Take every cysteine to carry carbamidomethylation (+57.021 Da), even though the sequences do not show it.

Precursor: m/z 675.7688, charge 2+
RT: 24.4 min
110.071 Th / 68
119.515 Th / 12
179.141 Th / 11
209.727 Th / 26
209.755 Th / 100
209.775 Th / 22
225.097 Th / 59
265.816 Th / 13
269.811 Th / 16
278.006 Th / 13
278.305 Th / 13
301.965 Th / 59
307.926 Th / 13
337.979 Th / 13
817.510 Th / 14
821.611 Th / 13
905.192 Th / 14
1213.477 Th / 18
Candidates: {"HSMSMEEENEK": "60%", "something else": "40%"}
Observed mass: 1349.523 Da
Ions assigned: imm(H) (110.07), b2 (225.10), y10 (1213.48)

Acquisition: The specimen is from Arabidopsis thaliana. Recorded for this sample: strain: Columbia-0; genotype: wild type. The sample was digested using trypsin. Data were collected with HCD fragmentation on Q Exactive HF.